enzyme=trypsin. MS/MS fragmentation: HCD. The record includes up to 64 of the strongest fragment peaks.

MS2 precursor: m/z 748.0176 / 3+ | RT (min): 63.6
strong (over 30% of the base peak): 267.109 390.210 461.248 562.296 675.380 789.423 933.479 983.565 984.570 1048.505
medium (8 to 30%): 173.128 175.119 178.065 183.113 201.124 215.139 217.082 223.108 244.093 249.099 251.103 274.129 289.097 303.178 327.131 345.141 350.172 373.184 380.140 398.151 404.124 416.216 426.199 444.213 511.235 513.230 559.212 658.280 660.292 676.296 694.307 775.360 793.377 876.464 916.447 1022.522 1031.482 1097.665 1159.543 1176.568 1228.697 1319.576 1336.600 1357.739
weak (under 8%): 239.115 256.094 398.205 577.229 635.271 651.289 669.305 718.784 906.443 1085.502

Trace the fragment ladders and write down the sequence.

The precursor's neutral mass is 2241.031 Da, given m/z 748.0176 and charge 3+.

Reading from the C-terminal end, the y series starts at water plus a proton (19.018):
y1 175.119: +156.101 = R
y2 303.178: +128.059 = Q
y3 390.210: +87.032 = S
y4 461.248: +71.038 = A
y5 562.296: +101.048 = T
y6 675.380: +113.084 = L/I
y7 789.423: +114.043 = N
y8 876.464: +87.041 = S
y9 933.479: +57.015 = G
y10 1048.505: +115.026 = D
y11 1176.568: +128.063 = Q
y12 1336.600: +160.032 = C(+57.02)
From the final y ion to the full peptide (MH+): 905.44 = an unread stretch

In the b series, reading runs from the N-terminus and begins at a proton (1.007):
b 244.093: +243.086 = possibly D + Q, or E + N, or G + W (order not shown)
b 345.141: +101.048 = T
b 444.213: +99.072 = V
b 694.307: +250.094 = possibly S + Y (order not shown)
b 793.377: +99.070 = V

b 793.377 plus y 1336.600 differs from the neutral mass plus two protons by 113.07 = L/I

Partial sequence: {243.086}TV{250.094}VLC[+57.0215]QDGSNLTASQR. Read L as L or I.

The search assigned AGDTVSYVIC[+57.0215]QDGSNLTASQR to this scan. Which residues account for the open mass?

AGD accounts for the 243.086 gap (calc. 243.086).
SY accounts for the 250.094 gap (calc. 250.095).
The whole peptide comes to 2241.033 Da, against 2241.031 measured.

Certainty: 99%
Labelled peaks:
* 175.119 = y1
* 303.178 = y2
* 390.210 = y3
* 461.248 = y4
* 562.296 = y5
* 675.380 = y6
* 789.423 = y7
* 876.464 = y8
* 933.479 = y9
* 1048.505 = y10
* 1176.568 = y11
* 1336.600 = y12
* 244.093 = b3
* 345.141 = b4
* 444.213 = b5
* 694.307 = b7
* 793.377 = b8
* 373.184 = y3-NH3
* 916.447 = y9-NH3
* 1031.482 = y10-NH3
* 1159.543 = y11-NH3
* 1319.576 = y12-NH3
* 660.292 = y12-NH3²⁺
* 327.131 = b4-H2O
* 426.199 = b5-H2O
* 513.230 = b6-H2O
* 676.296 = b7-H2O
* 775.360 = b8-H2O
* 416.216 = a5
* 173.128 = int TV-CO
* 183.113 = int TV-H2O
* 201.124 = int TV
* 215.139 = int LT
* 217.082 = int DT
* 223.108 = int SY-CO
* 251.103 = int SY
* 289.097 = int C[+57.0215]Q
* 350.172 = int VSY
* 404.124 = int C[+57.0215]QD